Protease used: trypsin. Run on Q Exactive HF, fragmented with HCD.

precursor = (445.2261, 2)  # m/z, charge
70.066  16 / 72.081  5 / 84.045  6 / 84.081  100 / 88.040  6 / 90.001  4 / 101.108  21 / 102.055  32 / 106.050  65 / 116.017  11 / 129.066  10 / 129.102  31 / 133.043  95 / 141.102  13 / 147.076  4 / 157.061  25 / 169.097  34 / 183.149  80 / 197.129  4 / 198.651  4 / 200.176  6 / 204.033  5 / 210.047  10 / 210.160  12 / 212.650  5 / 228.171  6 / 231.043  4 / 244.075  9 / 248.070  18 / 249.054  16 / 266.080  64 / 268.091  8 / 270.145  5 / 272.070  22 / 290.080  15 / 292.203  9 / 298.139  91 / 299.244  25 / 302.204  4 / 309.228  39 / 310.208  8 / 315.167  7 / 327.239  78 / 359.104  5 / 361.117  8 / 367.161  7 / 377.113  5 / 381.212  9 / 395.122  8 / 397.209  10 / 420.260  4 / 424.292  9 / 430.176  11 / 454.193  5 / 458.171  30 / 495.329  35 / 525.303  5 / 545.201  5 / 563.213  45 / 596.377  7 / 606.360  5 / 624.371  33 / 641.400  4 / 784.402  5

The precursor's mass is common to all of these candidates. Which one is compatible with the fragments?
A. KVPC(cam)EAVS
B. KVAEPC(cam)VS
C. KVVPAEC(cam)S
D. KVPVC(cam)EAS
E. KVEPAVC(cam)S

The answer is C, KVVPAEC(cam)S. Matching b and y ions: 3 for A, 4 for B, 11 for C, 5 for D and 6 for E.

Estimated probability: 99%
Peak assignments: [(70.066, "Imm-P"), (72.081, "Imm-V"), (84.045, "Imm-E-H2O"), (84.081, "Imm-K-NH3"), (88.040, "y1-H2O"), (101.108, "a1"), (102.055, "Imm-E"), (106.050, "y1"), (133.043, "Imm-C(cam)"), (141.102, "int(PA-CO)"), (169.097, "int(PA)"), (197.129, "int(VP)"), (200.176, "a2"), (210.160, "b2-H2O"), (212.650, "b4²⁺"), (228.171, "b2"), (248.070, "y2-H2O"), (266.080, "y2"), (272.070, "int(EC(cam)-H2O)"), (290.080, "int(EC(cam))"), (298.139, "int(PAE)"), (299.244, "a3"), (309.228, "b3-H2O"), (327.239, "b3"), (361.117, "int(AEC(cam))"), (377.113, "y3-H2O"), (395.122, "y3"), (397.209, "int(VPAE)"), (424.292, "b4"), (458.171, "int(PAEC(cam))"), (495.329, "b5"), (545.201, "y5-H2O"), (563.213, "y5"), (596.377, "a6"), (606.360, "b6-H2O"), (624.371, "b6"), (784.402, "b7")]